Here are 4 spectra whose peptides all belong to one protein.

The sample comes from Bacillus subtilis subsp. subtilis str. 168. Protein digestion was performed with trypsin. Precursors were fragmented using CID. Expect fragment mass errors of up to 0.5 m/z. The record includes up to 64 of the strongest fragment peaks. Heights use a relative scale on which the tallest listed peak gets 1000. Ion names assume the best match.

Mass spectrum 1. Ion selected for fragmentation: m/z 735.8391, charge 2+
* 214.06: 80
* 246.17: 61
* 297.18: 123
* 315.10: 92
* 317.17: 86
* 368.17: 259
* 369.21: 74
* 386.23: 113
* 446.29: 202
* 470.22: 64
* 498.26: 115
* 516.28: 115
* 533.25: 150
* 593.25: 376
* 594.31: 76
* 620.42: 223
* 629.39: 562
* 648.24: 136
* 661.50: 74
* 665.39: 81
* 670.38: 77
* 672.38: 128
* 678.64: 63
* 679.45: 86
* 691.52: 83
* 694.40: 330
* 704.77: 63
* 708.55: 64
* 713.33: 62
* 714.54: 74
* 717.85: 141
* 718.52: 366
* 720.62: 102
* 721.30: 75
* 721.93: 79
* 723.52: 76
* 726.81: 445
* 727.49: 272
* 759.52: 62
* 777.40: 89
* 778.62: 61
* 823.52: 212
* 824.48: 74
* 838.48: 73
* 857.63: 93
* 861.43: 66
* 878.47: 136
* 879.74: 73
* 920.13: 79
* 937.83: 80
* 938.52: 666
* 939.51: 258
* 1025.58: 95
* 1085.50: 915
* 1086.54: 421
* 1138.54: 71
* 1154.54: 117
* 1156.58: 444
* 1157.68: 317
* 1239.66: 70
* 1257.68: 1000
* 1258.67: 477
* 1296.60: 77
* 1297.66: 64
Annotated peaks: y2 (246.17), y3 (317.17), y4 (446.29), y5 (593.25), y6 (694.40), y7 (823.52), y8 (938.52), y9 (1085.50), y10 (1156.58), y11 (1257.68), y11 2+ (629.39), b2 (214.06), b3 (315.10), b4 (386.23), b5 (533.25), b6 (648.24), b7 (777.40), b8 (878.47), b9 (1025.58), b10 (1154.54), b12 (1296.60), y10-H2O (1138.54), y11-H2O (1239.66), b3-H2O (297.18), b4-H2O (368.17), b5-NH3 (516.28), b7-H2O (759.52), b8-NH3 (861.43), y11-H2O 2+ or a6 (620.42), precursor-H2O 2+ (726.81), y5 iso1 (594.31), y7 iso1 (824.48), y8 iso1 (939.51), y9 iso1 (1086.54), y10 iso1 (1157.68), y11 iso1 (1258.67), b12 iso1 (1297.66)
Candidates:
#1 NVTAFDETFEAAR, probability 0.99

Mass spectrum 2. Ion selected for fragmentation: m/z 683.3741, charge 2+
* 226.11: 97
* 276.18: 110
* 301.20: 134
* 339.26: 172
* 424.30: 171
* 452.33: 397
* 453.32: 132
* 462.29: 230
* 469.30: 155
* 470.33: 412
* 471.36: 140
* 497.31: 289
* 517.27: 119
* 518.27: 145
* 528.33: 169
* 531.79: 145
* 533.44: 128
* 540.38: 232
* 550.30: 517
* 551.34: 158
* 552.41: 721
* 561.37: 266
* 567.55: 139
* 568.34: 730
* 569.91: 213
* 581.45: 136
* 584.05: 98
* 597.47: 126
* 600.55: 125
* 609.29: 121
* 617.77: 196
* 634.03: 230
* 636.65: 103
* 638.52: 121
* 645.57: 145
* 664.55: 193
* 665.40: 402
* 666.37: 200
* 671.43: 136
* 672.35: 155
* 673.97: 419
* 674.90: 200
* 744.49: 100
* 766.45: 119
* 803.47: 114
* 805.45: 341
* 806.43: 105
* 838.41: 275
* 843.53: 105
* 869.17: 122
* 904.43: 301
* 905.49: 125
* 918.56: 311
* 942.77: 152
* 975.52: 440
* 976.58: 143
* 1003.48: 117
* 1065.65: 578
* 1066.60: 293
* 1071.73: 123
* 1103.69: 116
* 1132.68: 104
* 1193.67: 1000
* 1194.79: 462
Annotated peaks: y3 (301.20), y7 (805.45), y8 (904.43), y9 (975.52), y10 (1103.69), y10 2+ (552.41), y11 2+ (634.03), b4 (462.29), b8 (918.56), b9 (1065.65), b10 (1193.67), a5 or b9 2+ (533.44), y5 or b5 (561.37), precursor-H2O 2+ (673.97), y7 iso1 (806.43), y8 iso1 (905.49), y9 iso1 (976.58), b9 iso1 (1066.60), b10 iso1 (1194.79)
Candidates:
#1 VYKAVDEIFKPG, probability 0.99

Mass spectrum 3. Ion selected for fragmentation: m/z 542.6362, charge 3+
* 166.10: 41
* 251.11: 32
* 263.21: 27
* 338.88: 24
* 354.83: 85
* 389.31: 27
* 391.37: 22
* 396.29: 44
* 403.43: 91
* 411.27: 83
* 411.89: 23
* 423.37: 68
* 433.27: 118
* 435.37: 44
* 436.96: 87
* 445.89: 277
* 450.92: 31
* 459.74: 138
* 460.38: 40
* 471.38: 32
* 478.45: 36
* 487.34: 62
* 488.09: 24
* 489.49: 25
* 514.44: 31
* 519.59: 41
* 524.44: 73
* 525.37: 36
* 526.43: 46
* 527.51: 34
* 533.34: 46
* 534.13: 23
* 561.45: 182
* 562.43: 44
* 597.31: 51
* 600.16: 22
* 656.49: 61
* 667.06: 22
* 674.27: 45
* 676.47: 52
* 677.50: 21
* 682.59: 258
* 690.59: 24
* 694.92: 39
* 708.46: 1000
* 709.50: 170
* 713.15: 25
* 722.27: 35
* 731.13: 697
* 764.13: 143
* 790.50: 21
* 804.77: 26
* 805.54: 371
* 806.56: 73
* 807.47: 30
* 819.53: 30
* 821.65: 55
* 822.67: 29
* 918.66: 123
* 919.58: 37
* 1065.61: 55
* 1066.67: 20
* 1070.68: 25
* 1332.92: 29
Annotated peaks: y1 (166.10), y4 (433.27), y6 (708.46), y6 2+ (354.83), y7 (821.65), y7 2+ (411.27), y12 2+ (682.59), y13 2+ (764.13), b2 (263.21), b3 (391.37), b6 (676.47), b6 2+ (338.88), b7 (805.54), b7 2+ (403.43), b8 (918.66), b8 2+ (459.74), b13 2+ (731.13), y6-H2O (690.59), y5 or b5 (561.45), b6 iso1 (677.50), y6 iso1 (709.50), b7 iso1 (806.56), y7 iso1 (822.67), b8 iso1 (919.58)
Candidates:
#1 VYKAVDEIFKPGLF, probability 0.99

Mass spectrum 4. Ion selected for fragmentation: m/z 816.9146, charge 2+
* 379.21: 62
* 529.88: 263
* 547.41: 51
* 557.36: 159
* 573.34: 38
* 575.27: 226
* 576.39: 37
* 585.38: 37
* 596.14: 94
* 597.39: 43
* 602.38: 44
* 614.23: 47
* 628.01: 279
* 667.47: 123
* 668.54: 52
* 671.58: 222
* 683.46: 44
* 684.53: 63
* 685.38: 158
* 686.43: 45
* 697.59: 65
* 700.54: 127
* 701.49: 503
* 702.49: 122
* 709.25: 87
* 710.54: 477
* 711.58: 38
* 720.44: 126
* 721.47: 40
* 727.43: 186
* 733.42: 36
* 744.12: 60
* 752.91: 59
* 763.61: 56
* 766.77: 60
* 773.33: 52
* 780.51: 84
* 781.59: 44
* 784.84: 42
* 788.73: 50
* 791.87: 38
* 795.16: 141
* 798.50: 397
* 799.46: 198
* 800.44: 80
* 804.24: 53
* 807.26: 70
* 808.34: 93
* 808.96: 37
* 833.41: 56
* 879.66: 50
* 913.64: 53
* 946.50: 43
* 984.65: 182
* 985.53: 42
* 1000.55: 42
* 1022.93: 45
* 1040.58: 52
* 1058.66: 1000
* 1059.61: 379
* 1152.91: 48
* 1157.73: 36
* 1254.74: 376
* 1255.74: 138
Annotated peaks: y6 (720.44), y7 (833.41), y9 (1058.66), y9 2+ (529.88), y10 (1157.73), y11 (1254.74), y11 2+ (628.01), y12 2+ (671.58), y13 2+ (752.91), b4 (379.21), b6 (575.27), b9 (913.64), b10 (1000.55), y9-H2O (1040.58), b6-H2O (557.36), a6 (547.41), b6 iso1 (576.39), y6 iso1 (721.47), y9 iso1 (1059.61), y11 iso1 (1255.74)
Candidates:
#1 GAYSPVPQISEETVR, probability 0.99

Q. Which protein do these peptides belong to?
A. Phosphoribosylamine--glycine ligase (purD, P12039).

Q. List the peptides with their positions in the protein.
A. GAYSPVPQISEETVR (229-243), NVTAFDETFEAAR (379-391), VYKAVDEIFKPG (394-405), VYKAVDEIFKPGLF (394-407).

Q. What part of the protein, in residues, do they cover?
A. Covered: 42 of 422 residues = 10%.